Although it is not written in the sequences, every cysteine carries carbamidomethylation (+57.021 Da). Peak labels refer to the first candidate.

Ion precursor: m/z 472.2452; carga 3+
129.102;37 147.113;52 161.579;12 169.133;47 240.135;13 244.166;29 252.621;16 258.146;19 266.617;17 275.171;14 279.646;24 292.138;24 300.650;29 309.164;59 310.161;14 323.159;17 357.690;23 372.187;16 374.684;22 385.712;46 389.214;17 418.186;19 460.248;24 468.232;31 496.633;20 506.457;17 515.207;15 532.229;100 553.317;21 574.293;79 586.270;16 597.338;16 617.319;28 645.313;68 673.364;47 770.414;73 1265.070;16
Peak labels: 129.102 [y(1)-18] | 147.113 [y(1)] | 258.146 [y(2)-17] | 266.617 [b(4)^2+] | 275.171 [y(2)] | 323.159 [b(5)^2+] | 372.187 [y(3)-17] | 385.712 [y(7)^2+] | 389.214 [y(3)] | 418.186 [b(3)] | 460.248 [y(4)] | 468.232 [b(4)-64] | 515.207 [b(4)-17] | 532.229 [b(4)] | 574.293 [y(5)] | 617.319 [a(5)] | 645.313 [b(5)] | 673.364 [y(6)] | 770.414 [y(7)]
Candidates: {"NM[Oxidation]RNIPVNANQK": 0.99}
PTMs: oxidation on M2
Formula: C57H99N21O19S
Precursor mass error: -0.6 ppm
Bonds covered: 9 of 11
Protein's organism: Trichoplusia ni
Precursor neutral mass: 1413.714 Da

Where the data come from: Sample origin: Trichoplusia ni. Conditions of this sample: strain: High Five cells; material: purified recombinant human UBR4/KCMF1/CALM1 complex with copurified insect proteins; extract: HisTrap affinity and size-exclusion purification. Proteins were proteolysed with trypsin. Instrument: Orbitrap Exploris 480 (fragmentation by HCD).